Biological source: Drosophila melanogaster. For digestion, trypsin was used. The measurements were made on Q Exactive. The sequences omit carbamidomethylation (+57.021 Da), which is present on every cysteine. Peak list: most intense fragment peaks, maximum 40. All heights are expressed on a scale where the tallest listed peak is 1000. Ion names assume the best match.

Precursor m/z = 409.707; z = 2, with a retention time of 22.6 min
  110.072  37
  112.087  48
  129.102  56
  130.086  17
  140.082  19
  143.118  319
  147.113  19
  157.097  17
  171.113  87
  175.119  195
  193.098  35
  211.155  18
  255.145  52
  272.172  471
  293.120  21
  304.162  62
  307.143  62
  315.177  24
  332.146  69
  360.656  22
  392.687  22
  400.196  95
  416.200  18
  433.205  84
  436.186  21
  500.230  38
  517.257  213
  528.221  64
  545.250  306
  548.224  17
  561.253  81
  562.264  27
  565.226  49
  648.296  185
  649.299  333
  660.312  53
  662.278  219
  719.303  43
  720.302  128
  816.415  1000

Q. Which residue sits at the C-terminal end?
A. R (arginine).

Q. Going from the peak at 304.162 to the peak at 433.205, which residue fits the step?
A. Observed difference: 129.043. Matching residue: glutamate (E). Residue mass: 129.043.

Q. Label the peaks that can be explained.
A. R-NH3 immonium (112.087), a2 (143.118), b2 (171.113), y1 (175.119), y2 (304.162), y3 (433.205), y5 (648.296)

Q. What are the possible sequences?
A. GLSQEER (confidence 90%)
Further peaks fit a co-eluting peptide: VGPEECK [z=2] - y1 (147.113), b2 (157.097), y2 (307.143), y3 (436.186), y4 (565.226), y5 (662.278), y6 (719.303)